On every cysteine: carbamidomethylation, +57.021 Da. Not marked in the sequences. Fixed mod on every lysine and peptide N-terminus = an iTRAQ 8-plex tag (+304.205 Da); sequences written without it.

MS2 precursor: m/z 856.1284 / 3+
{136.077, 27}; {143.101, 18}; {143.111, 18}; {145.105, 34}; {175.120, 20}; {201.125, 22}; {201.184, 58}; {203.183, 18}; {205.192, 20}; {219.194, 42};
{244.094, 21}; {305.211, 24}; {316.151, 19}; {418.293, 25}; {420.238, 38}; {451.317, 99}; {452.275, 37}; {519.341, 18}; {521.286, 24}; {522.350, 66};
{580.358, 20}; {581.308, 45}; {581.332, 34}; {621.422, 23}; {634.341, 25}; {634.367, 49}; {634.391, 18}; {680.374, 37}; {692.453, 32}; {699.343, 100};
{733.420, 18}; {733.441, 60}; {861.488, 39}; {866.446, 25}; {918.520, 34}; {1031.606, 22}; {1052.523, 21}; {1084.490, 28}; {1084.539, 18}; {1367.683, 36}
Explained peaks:
  244.094 internal-AGD
  305.211 tag ion
  420.238 b1
  451.317 y1
  521.286 b2
  522.350 y2
  621.422 y3
  634.367 b3
  692.453 y4
  733.441 b4
  861.488 b5
  918.520 b6
  1031.606 b7
Top hit: DTLVQGLNEAGDDLEAVAK
ID confidence: confident, 99%
Modifications: only the fixed ones
Formula: C96[13C]14H184N28[15N]2O39
Precursor error: -4.4 ppm
Matched intensity: 40%
Bond coverage: 11 of 18
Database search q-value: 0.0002
Protein match: eIF5-mimic protein 1 (BZW2, A0ABI7VZR8)
Precursor neutral mass: 2565.363 Da
Order taken from the database: N8-E15

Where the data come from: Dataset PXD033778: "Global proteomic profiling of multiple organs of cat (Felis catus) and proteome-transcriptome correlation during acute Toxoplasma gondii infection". Material from Felis catus was analysed. Sample details: time: 7 days post-infection. Protease used: trypsin. The instrument used was TripleTOF 5600.